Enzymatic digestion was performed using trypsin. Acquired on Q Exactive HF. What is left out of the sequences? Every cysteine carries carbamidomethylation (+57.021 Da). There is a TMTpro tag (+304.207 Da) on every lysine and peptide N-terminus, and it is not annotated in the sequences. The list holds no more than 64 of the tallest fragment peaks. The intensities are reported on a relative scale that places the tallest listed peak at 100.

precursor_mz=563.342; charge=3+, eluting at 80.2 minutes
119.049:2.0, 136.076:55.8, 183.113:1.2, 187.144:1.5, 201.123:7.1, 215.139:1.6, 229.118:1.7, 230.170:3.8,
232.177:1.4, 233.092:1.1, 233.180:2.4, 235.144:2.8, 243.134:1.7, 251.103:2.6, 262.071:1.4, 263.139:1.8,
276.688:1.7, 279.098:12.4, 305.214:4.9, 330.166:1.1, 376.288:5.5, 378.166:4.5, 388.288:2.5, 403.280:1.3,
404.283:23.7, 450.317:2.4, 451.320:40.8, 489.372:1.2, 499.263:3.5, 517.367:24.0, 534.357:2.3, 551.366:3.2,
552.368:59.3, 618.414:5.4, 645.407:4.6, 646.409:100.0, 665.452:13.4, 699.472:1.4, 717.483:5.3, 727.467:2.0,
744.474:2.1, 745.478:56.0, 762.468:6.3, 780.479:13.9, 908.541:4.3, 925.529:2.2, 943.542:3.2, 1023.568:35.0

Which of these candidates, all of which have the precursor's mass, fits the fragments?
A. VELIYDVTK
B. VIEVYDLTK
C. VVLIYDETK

VIEVYDLTK, option B.

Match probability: 99%
Assignments: 136.076 is Imm-Y, 187.144 is LT-CO internal, 201.123 is EV-CO internal, 215.139 is LT internal, 229.118 is EV internal, 235.144 is VY-CO internal, 243.134 is IE internal, 251.103 is YD-CO internal, 263.139 is VY internal, 276.688 is y2 2+, 279.098 is YD internal, 305.214 is cleaved tag, 330.166 is DLT internal, 376.288 is a1, 378.166 is VYD internal, 404.283 is b1, 451.320 is y1, 489.372 is a2, 517.367 is b2, 534.357 is y2-H2O, 552.368 is y2, 618.414 is a3, 646.409 is b3, 665.452 is y3, 717.483 is a4, 727.467 is b4-H2O, 745.478 is b4, 762.468 is y4-H2O, 780.479 is y4, 908.541 is b5, 925.529 is y5-H2O, 943.542 is y5, 1023.568 is b6